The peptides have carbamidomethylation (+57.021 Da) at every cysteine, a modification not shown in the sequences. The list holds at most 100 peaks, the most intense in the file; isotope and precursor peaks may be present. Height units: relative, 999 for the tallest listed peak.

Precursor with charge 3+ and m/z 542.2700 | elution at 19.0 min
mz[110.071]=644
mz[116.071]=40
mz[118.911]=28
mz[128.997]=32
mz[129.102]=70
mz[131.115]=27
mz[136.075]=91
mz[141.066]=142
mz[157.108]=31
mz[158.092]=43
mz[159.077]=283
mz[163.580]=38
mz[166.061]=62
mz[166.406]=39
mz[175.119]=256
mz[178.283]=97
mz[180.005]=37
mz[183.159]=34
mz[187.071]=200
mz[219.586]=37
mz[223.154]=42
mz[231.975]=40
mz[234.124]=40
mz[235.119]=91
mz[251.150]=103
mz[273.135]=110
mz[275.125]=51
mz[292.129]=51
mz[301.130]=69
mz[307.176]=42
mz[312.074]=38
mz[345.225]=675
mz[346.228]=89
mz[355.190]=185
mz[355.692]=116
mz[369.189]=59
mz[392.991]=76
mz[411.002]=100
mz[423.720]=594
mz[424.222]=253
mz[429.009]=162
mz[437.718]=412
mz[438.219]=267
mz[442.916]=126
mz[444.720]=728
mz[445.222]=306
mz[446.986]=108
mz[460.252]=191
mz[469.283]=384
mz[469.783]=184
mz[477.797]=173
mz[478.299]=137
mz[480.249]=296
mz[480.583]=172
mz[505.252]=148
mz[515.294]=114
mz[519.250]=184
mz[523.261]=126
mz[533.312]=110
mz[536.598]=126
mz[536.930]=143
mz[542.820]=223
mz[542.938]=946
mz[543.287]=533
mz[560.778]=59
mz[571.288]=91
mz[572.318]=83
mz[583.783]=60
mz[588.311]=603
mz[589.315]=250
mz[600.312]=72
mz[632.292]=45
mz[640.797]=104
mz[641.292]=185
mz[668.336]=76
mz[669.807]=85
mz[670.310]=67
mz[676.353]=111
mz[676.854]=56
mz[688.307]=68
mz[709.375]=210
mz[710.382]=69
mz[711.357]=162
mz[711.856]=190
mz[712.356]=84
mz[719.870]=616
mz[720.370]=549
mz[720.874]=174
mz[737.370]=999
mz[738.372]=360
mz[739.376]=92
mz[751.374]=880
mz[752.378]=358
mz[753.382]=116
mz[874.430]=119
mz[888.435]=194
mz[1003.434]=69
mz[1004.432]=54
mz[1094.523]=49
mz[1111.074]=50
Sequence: GESGRLHHYQDGIR, 99%
Mods: none
Mass error: +1.0 ppm
Bond coverage: 10 of 13
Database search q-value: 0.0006
Source protein: Probable E3 ubiquitin-protein ligase HERC1 (HERC1, Q15751)
Position in protein: 1698-1711
Annotation: 737.370 -> b(7)+, 751.374 -> y(6)+, 444.720 -> y(7)++, 345.225 -> y(3)+, 110.071 -> imm. H, 719.870 -> y(12)++, 588.311 -> y(5)+, 720.370 -> y(12)++ isotope, 437.718 -> b(8)++, 738.372 -> b(7)+ isotope, 752.378 -> y(6)+ isotope, 445.222 -> y(7)++ isotope, 480.249 -> y(12)+++, 159.077 -> a(2)+, 438.219 -> b(8)++ isotope, 175.119 -> y(1)+, 589.315 -> y(5)+ isotope, 709.375 -> a(7)+, 187.071 -> b(2)+, 888.435 -> y(7)+, 460.252 -> y(4)+, 711.856 -> y(12)-NH3++ isotope, 519.250 -> b(9)++, 720.874 -> y(12)++ 2nd isotope, 480.583 -> y(12)+++ isotope, 711.357 -> y(12)-NH3++, 536.930 -> parent-NH3+++ isotope, 523.261 -> y(13)+++, 536.598 -> parent-NH3+++, 874.430 -> b(8)+, 753.382 -> y(6)+ 2nd isotope, 676.353 -> y(11)++, 273.135 -> internal HY-CO, 640.797 -> b(11)++, 251.150 -> internal LH, 739.376 -> b(7)+ 2nd isotope, 571.288 -> y(5)-NH3+, 136.075 -> imm. Y, 346.228 -> y(3)+ isotope, 712.356 -> y(12)-NH3++ 2nd isotope, 572.318 -> a(6)+, 600.312 -> b(6)+, 710.382 -> a(7)+ isotope, 301.130 -> internal HY, 369.189 -> b(7)++, 676.854 -> y(11)++ isotope, 275.125 -> internal HH, 292.129 -> internal YQ, 158.092 -> y(1)-NH3+, 223.154 -> internal LH-CO, 157.108 -> y(1)-H2O+

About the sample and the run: The sample was obtained from Homo sapiens. Experimental condition: run type: fraction series; material: purified dynactin complex from brain; treatment: BS3 crosslinking; dose: 1.5 mM BS3; time: 2 hours crosslinking at 4 °C; extract: strong cation exchange crosslink enrichment; fraction: SCX fractions 24-27. Cleavage enzyme: trypsin. Note that the instrument was Orbitrap Fusion Lumos.